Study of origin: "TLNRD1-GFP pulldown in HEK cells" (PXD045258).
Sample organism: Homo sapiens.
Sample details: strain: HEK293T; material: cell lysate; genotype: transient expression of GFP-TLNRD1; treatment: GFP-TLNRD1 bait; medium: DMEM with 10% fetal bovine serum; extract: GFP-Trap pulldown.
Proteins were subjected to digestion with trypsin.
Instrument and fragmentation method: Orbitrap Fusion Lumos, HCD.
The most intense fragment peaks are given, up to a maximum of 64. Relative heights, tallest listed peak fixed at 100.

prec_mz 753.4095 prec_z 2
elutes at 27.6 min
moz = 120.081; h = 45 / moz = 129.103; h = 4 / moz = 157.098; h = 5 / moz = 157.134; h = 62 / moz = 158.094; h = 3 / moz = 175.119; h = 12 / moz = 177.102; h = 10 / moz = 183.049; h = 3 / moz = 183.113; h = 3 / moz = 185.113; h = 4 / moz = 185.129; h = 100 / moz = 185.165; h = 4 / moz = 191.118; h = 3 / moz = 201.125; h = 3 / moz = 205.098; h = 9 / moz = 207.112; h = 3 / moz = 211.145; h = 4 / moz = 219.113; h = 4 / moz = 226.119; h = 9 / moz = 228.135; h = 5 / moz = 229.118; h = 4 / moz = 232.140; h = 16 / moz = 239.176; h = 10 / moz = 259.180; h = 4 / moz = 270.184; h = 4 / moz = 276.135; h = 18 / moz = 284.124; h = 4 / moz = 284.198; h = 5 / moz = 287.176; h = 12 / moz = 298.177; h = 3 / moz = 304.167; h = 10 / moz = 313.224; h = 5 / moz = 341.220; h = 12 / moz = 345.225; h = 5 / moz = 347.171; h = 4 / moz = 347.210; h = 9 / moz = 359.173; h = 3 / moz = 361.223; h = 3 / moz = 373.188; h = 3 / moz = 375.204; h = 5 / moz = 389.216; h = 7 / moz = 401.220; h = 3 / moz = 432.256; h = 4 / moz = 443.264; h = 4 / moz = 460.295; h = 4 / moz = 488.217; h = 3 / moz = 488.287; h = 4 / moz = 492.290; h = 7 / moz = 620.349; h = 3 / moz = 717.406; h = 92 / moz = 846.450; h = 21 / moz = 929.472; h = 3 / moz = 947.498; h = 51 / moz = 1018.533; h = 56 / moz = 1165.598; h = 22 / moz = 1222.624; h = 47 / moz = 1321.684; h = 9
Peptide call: ALVGFATEPQFLGR
Probability correct: 0.99
Theoretical neutral mass: 1504.8038 Da; Precursor mass error: +0.4 ppm; Intensity explained: 87%; Cleavages seen: 12 of 13; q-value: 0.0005; Source protein: Talin rod domain-containing protein 1 (TLNRD1, Q9H1K6); Residues: 260-273; Species: Homo sapiens; Neutral mass: 1504.804 Da; Peptide ends: one end was not made by the enzyme
Ion assignments: 120.081 imm F | 129.103 int. VG-CO | 157.098 int. VG | 157.134 a_2 | 158.094 y_1-NH3 | 175.119 y_1 | 177.102 int. GF-CO | 185.129 b_2 | 191.118 int. FA-CO | 205.098 int. GF | 219.113 int. FA | 226.119 int. PQ | 232.140 y_2 | 270.184 int. LVG | 276.135 int. QF | 284.198 b_3 | 304.167 int. VGF | 313.224 a_4 | 341.220 b_4 | 345.225 y_3 | 373.188 int. PQF | 375.204 int. VGFA | 389.216 int. QFL | 460.295 a_5 | 488.287 b_5 | 492.290 y_4 | 620.349 y_5 | 717.406 y_6 | 846.450 y_7 | 947.498 y_8 | 1018.533 y_9 | 1165.598 y_10 | 1222.624 y_11 | 1321.684 y_12